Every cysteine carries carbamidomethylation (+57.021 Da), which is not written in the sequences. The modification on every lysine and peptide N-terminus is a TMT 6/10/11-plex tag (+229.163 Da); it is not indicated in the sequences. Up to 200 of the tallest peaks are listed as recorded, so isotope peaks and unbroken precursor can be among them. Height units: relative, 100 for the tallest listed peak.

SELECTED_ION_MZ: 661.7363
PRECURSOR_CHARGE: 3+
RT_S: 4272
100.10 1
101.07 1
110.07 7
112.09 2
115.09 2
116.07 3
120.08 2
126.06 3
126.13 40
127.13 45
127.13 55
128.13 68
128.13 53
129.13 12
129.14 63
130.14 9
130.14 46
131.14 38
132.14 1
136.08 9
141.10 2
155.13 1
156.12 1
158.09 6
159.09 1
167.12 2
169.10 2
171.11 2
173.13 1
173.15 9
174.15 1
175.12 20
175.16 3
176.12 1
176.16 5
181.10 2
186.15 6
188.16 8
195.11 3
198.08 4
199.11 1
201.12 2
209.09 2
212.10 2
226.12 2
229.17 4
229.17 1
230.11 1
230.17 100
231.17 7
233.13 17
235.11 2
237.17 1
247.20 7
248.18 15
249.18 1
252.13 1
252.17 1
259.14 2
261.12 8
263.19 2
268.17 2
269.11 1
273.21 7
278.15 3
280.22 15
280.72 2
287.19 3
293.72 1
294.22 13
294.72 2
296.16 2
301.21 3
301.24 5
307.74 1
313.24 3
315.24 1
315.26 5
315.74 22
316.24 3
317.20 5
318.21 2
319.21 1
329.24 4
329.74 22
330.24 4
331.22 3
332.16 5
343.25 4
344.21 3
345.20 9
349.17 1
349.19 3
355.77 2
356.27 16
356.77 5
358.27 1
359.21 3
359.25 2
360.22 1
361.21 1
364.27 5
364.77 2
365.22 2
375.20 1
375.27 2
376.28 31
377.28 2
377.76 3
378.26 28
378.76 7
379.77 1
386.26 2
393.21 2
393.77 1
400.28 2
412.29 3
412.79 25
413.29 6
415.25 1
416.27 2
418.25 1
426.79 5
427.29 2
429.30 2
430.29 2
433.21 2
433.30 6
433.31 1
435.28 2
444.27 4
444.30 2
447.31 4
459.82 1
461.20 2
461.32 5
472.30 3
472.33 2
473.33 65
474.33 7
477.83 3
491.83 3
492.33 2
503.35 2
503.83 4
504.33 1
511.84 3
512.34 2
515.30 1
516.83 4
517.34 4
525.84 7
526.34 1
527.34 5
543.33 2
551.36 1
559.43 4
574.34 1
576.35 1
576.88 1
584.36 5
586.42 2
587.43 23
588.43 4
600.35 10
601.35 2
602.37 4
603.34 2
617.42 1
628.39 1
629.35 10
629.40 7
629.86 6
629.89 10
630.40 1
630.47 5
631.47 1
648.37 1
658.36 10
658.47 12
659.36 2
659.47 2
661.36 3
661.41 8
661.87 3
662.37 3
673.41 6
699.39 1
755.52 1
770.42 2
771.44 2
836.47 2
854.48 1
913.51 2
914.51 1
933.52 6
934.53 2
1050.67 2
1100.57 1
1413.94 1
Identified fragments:
376.28	y1 +K
473.33	y2 +P
237.17	y2++
602.37	y3 +E
673.41	y4 +A
836.47	y5 +Y
933.52	y6 +P
587.43	b1 +K
294.22	b1++
658.47	b2 +A
329.74	b2++
755.52	b3 +P
378.26	b3++
426.79	b4++ +P
1050.67	b6 +PT
525.84	b6++
358.27	y1-H2O
359.25	y1-NH3
584.36	y3-H2O
516.83	b6-H2O++
559.43	a1
630.47	a2
278.15	int PPT-H2O
296.16	int PPT
332.16	int PYA
393.21	int PPPT
433.21	int TPYA
461.20	int PYAE
136.08	immonium Y
230.17	whole tag
126.13	tag reporter
127.13	tag reporter
127.13	tag reporter
128.13	tag reporter
128.13	tag reporter
129.13	tag reporter
129.14	tag reporter
130.14	tag reporter
130.14	tag reporter
131.14	tag reporter
132.14	tag reporter isotope
231.17	whole tag isotope
294.72	b1++ isotope
330.24	b2++ isotope
377.28	y1 isotope
378.76	b3++ isotope
427.29	b4++ isotope
474.33	y2 isotope
517.34	b6-H2O++ isotope
526.34	b6++ isotope
588.43	b1 isotope
631.47	a2 isotope
659.47	b2 isotope
934.53	y6 isotope
Candidate peptides:
1. KAPPPTPYAEPK - firm, 99%
Modifications: only the fixed ones
Chemical formula: C85[13C]12H154N17[15N]3O23
Error: +3.1 ppm
Observed mass: 1982.187 Da

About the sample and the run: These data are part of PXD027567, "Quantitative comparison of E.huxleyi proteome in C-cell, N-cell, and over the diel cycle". The sample material stems from Emiliania huxleyi. Enzymatic digestion was performed using trypsin. MS/MS on Q Exactive HF, fragmentation by HCD.